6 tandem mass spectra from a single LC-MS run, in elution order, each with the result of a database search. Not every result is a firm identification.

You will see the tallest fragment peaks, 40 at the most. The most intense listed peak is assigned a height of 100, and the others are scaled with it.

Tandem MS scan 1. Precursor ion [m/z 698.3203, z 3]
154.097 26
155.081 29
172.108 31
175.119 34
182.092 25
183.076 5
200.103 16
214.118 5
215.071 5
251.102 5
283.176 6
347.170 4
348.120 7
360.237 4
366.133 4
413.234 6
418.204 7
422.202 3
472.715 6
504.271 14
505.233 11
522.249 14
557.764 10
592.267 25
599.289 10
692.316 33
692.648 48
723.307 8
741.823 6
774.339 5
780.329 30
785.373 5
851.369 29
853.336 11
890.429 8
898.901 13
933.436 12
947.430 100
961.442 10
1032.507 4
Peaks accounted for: no ion series assigned
Candidate peptides: unidentified

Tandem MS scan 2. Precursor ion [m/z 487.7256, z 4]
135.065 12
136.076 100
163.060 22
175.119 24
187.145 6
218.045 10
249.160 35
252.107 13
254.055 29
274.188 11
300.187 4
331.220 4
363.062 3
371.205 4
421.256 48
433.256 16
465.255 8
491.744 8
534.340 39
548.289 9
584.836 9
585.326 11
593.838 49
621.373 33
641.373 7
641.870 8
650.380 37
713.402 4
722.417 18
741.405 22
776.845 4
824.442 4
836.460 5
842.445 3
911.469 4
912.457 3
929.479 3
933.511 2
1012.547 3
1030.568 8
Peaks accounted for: no ion series assigned
Candidate peptides: unidentified
Seems to contain ions of: YLRPPNTSLFVR [z=3] - y1 175.12, y2 274.19, y3 421.26, b3 433.26, y4 534.34, y5 621.37, y6 722.42, b6 741.41, y7 836.46, b8 929.48, y8 933.51, y9 1030.57

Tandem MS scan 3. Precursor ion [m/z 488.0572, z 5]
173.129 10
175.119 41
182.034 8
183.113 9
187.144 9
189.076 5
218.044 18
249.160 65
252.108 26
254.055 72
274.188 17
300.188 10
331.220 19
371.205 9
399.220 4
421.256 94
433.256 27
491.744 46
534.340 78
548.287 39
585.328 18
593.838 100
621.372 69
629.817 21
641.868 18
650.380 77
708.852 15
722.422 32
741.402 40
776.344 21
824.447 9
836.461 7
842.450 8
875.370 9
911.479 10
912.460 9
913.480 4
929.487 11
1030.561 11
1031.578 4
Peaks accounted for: no ion series assigned
Candidate peptides: none found
Seems to contain ions of: YLRPPNTSLFVR [z=3] - y1 175.12, y2 274.19, y3 421.26, b3 433.26, y4 534.34, y5 621.37, y6 722.42, b6 741.40, y7 836.46, b7 842.45, b8 929.49, y9 1030.56

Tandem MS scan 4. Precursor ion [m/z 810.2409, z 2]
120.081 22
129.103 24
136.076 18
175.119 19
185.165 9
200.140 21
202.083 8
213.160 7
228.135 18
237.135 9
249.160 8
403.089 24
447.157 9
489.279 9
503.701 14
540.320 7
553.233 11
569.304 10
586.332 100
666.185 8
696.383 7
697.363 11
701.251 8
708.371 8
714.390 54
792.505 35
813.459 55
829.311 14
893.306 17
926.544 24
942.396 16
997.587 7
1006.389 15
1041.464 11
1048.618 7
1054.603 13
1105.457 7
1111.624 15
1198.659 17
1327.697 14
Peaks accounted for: no ion series assigned
Candidate peptides: no peptide assigned

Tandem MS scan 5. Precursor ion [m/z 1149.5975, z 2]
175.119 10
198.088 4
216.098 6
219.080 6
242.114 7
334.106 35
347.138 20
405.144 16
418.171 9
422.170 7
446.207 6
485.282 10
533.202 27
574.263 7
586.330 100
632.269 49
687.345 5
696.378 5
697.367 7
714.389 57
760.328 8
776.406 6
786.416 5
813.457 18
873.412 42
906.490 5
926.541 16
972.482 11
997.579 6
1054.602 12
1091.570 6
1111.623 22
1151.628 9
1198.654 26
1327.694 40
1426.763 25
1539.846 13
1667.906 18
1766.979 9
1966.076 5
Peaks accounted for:
y1 +R	175.12
b5	632.27
b6 +Q	760.33
b7 +L	873.41
a2	216.10
Candidate peptides:
1. DQM(+15.99)IQQLQPRADLLQDITR, toss-up, 45%

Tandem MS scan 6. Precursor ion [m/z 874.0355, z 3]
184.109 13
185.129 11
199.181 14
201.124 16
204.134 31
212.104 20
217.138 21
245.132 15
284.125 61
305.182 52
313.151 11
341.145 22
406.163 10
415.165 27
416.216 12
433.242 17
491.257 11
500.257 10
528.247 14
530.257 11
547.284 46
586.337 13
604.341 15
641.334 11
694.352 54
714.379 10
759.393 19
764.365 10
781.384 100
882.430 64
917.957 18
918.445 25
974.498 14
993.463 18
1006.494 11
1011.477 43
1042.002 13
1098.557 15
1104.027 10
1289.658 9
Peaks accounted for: no ion series assigned
Candidate peptides: unidentified

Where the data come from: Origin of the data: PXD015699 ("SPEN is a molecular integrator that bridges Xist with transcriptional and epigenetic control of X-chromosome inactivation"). Species: Mus musculus. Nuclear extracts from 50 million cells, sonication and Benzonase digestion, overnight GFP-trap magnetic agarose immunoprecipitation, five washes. Experimental condition: material: nuclear extract; extract: GFP-trap immunoprecipitate. Digestion protease: trypsin. Which instrument and fragmentation? Q Exactive HF-X and HCD.